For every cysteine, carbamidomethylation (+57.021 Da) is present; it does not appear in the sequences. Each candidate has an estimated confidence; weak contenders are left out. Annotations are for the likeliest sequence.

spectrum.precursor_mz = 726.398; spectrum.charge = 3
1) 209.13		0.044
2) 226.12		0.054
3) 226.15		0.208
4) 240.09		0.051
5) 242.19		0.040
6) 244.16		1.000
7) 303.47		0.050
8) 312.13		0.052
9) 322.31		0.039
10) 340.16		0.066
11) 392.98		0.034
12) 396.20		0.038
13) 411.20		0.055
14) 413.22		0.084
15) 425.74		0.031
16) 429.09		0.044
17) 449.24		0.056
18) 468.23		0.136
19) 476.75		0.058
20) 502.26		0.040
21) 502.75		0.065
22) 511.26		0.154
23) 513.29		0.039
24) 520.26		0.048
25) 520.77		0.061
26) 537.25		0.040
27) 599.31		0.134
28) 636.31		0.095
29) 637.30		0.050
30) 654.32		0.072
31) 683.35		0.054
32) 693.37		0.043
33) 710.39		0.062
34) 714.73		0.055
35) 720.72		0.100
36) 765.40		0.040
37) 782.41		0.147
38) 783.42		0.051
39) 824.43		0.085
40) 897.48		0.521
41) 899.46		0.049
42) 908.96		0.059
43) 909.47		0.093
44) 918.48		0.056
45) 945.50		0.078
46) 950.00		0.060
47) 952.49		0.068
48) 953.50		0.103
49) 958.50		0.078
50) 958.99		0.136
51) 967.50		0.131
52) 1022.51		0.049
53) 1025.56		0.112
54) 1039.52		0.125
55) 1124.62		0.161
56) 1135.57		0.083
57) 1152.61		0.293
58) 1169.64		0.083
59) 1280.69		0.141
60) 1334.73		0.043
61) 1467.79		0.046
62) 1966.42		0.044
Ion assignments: 244.16: y2 | 897.48: y8 | 449.24: y8++ | 1025.56: y9 | 513.29: y9++ | 1467.79: y13 | 413.22: b3 | 710.39: b6 | 824.43: b7 | 952.49: b8 | 476.75: b8++ | 1039.52: b9 | 520.26: b9++ | 1152.61: b10 | 1280.69: b11 | 967.50: b17++ | 226.15: y2-H2O | 782.41: y7-H2O | 240.09: b2-NH3 | 396.20: b3-NH3 | 693.37: b6-NH3 | 1022.51: b9-NH3 | 511.26: b9-H2O++ | 1135.57: b10-NH3 | 908.96: b16-H2O++ | 909.47: b16-NH3++ | 958.50: b17-H2O++ | 958.99: b17-NH3++ | 1124.62: a10 | 720.72: p-NH3+++ | 226.12: int(PQ) | 242.19: int(IK) | 340.16: int(PQN) | 654.32: int(PQNQSV) | 520.77: b9++ isotope
Candidate: QQRPSLNQSIKPQNQSVPK
Probability: 0.90
Mods: none
Formula: C92H157N31O30
Theoretical neutral mass: 2176.1713 Da
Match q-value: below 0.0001
Protein's organism: Bacillus atrophaeus
Measured neutral mass: 2176.172 Da
Order taken from the database: Q1-R3, P4-L6, P12-V17, P18-K19

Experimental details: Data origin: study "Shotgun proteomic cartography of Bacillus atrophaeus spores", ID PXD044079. The sample originates from Bacillus atrophaeus ATCC 9372. Conditions of this sample: strain: ATCC 9372; material: spores; extract: SDS-PAGE single band, trypsin digest. Proteins were proteolysed with trypsin. Mass spectrometer used: Q Exactive HF.